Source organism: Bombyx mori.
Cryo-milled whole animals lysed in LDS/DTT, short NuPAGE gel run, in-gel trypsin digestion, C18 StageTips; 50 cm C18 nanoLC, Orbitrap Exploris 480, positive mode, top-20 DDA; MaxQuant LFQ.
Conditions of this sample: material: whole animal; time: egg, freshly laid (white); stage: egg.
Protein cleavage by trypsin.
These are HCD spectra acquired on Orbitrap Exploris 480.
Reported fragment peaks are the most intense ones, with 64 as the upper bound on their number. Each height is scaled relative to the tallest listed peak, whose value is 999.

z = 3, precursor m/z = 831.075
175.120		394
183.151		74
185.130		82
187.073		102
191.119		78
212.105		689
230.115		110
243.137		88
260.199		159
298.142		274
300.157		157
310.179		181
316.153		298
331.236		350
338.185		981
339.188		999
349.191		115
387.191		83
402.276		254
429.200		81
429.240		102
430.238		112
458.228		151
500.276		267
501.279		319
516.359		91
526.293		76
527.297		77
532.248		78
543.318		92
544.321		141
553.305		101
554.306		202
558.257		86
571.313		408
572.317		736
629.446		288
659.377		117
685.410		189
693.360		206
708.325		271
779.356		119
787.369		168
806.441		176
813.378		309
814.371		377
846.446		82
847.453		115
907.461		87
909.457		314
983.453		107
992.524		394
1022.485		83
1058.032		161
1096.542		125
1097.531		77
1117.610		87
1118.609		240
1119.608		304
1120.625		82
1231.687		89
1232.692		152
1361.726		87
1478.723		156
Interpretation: GTAFPAEPLEGGSAAIDKAPEGDYK
Confidence: highly likely
Competing matches: none in contention
Modifications: none
Intensity explained: 16%
Backbone bonds with an ion: 9 of 24
From protein: Electron transfer flavoprotein subunit alpha (A0A8R2LUX5)
Residues: 169-193
Organism: Bombyx mori
Neutral mass: 2490.203 Da
Fragment ions: 212.105 b3-H2O, 909.457 y18 2+, 708.325 y6, 310.179 y2, 1058.032 y21 2+, 1478.723 y15, 779.356 y7, 230.115 b3, 907.461 y8, 1022.485 y9